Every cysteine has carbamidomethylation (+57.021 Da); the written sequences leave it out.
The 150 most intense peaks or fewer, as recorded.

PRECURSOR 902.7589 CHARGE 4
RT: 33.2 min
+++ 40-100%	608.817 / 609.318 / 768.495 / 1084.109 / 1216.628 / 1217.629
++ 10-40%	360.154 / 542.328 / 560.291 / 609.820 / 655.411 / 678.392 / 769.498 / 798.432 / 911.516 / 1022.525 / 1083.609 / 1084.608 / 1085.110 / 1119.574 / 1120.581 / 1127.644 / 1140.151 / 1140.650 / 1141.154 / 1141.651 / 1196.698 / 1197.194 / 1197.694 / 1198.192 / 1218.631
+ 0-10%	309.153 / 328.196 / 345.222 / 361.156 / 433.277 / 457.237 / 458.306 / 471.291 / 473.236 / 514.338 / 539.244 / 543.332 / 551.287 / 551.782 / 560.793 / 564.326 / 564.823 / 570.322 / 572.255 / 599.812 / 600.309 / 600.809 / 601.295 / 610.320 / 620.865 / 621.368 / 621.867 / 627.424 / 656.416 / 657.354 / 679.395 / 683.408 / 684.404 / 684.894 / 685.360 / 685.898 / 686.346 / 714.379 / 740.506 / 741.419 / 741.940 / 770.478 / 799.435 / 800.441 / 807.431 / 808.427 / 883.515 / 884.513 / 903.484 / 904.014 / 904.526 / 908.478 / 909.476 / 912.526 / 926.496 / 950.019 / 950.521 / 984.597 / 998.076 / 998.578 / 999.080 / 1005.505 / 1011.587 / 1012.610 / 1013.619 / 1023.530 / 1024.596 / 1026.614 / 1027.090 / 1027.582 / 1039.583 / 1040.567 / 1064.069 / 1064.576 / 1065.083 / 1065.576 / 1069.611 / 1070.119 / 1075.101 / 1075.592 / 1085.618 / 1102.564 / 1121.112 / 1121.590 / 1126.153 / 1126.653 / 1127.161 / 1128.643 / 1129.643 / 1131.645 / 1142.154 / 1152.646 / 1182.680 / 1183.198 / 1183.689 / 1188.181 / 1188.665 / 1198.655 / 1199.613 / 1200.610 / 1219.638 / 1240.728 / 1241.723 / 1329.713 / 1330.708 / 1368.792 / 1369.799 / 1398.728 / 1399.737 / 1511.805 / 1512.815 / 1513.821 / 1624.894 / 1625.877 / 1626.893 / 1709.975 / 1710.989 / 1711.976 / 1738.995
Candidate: GSIGK(+28.03)AILPFDLQIIDEK(+28.03)GNILPPNTEGYIGIR, 85%; else another sequence or form, 15%
Monoisotopic mass: 3607.0025 Da; Precursor mass error: +1.1 ppm; Share of listed intensity explained: 83%; From protein: Acyl-coenzyme A synthetase ACSM1, mitochondrial (Acsm1, Q91VA0); Measured neutral mass: 3607.006 Da
Explained peaks:
- y3, 345.222
- y4, 458.306
- y6, 678.392
- y7, 807.431
- y8, 908.478
- y9, 1022.525
- y10, 1119.574
- y10 2+, 560.291
- y11, 1216.628
- y11 2+, 608.817
- y12, 1329.713
- y17 2+, 950.019
- y19 2+, 1064.069
- b5, 471.291
- b6, 542.328
- b7, 655.411
- b8, 768.495
- b9 2+, 433.277
- b10, 1012.610
- b11, 1127.644
- b11 2+, 564.326
- b12, 1240.728
- b12 2+, 620.865
- b13, 1368.792
- b13 2+, 684.894
- b16, 1709.975
- b18 2+, 998.076
- b20 2+, 1083.609
- b21 2+, 1140.151
- b22 2+, 1196.698
- y3-NH3, 328.196
- y9-NH3, 1005.505
- y10-H2O 2+, 551.287
- y10-NH3 2+, 551.782
- y11-NH3, 1199.613
- y11-H2O 2+, 599.812
- y11-NH3 2+, 600.309
- y15-H2O 2+, 798.432
- b20-NH3 2+, 1075.101
- b21-NH3 2+, 1131.645
- b22-NH3 2+, 1188.181
- internal PPN, 309.153
- internal PFD, 360.154
- internal EK(+28.03)GN, 457.237
- internal LPFD, 473.236
- internal PPNTE, 539.244
- internal PFDLQ, 601.295
- internal PFDLQI, 714.379
- internal PFD isotope, 361.156
- b6 isotope, 543.332
- y10 2+ isotope, 560.793
- b11 2+ isotope, 564.823
- y11-NH3 2+ isotope, 600.809
- y11 2+ isotope, 609.318
- y11 2+ 2nd isotope, 609.820
- y11 2+ 3rd isotope, 610.320
- b12 2+ isotope, 621.368
- b12 2+ 2nd isotope, 621.867
- b7 isotope, 656.416
- y6 isotope, 679.395
- b8 isotope, 769.498
- y8 isotope, 909.476
- y17 2+ isotope, 950.521
- b18 2+ isotope, 998.578
- b18 2+ 2nd isotope, 999.080
- b10 isotope, 1013.619
- y9 isotope, 1023.530
- y19 2+ isotope, 1064.576
- y19 2+ 2nd isotope, 1065.083
- y19 2+ 3rd isotope, 1065.576
- b20 2+ isotope, 1084.109
- b20 2+ 2nd isotope, 1084.608
- b20 2+ 3rd isotope, 1085.110
- y10 isotope, 1120.581
- y10 2nd isotope, 1121.590
- b11 isotope, 1128.643
- b11 2nd isotope, 1129.643
- b21 2+ isotope, 1140.650
- b21 2+ 2nd isotope, 1141.154
- b21 2+ 3rd isotope, 1141.651
- b22 2+ isotope, 1197.194
- b22 2+ 2nd isotope, 1197.694
- b22 2+ 3rd isotope, 1198.192
- y11-NH3 isotope, 1200.610
- y11 isotope, 1217.629
- y11 2nd isotope, 1218.631
- y11 3rd isotope, 1219.638
- b12 isotope, 1241.723
- y12 isotope, 1330.708
- b13 isotope, 1369.799
- b16 isotope, 1710.989

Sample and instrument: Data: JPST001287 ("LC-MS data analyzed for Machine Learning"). Organism: Mus musculus. The digest was prepared with trypsin. The instrument was Q Exactive.